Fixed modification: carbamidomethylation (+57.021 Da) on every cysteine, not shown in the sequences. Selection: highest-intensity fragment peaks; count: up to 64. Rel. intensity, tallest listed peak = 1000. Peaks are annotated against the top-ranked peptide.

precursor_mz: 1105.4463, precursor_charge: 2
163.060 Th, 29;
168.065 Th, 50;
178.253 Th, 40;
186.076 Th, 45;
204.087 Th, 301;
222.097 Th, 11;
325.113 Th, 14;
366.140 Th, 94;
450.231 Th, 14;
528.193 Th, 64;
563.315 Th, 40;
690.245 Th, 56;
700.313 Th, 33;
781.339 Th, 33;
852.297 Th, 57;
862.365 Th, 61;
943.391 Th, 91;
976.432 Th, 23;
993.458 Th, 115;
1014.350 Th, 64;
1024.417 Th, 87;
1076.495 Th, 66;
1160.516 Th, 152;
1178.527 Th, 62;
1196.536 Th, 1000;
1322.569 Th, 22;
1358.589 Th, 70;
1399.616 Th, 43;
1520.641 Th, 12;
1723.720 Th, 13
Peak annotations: y4 (450.231); y5 +I (563.315); oxonium HexNAc-2H2O (168.065); oxonium HexNAc-H2O (186.076); oxonium HexNAc (204.087); oxonium HexHexNAc (366.140); oxonium Hex2HexNAc (528.193); Y2 2+ (700.313); Y3 2+ (781.339); Y4 2+ (862.365); Y5 2+ (943.391); Y0 (993.458); Y1 (1196.536); Y2 (1399.616); Y4 (1723.720)
Shortlist:
1. N(HexNAc2Hex5)NSDISSTR (0.90)
Modifications: an N-glycan of composition HexNAc2Hex5 on N1
Monoisotopic mass: 2208.8752 Da
Error: +1.3 ppm
Bonds covered: 2 of 8
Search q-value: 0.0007
Protein match: Immunoglobulin heavy constant mu (IGHM, P01871)
Protein positions: 46-54
Measured neutral mass: 2208.878 Da
Residues the ladder does not order: N1-D4, S6-R9

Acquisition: Sample species: Homo sapiens. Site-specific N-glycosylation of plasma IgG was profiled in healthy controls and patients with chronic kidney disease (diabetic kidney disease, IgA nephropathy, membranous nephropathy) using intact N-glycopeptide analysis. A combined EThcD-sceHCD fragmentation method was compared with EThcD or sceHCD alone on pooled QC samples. Conditions of this sample: material: blood plasma IgG; clinical group: healthy control. Peptides were produced with trypsin as the protease. The spectra come from Orbitrap Fusion Lumos, and fragmentation was by HCD.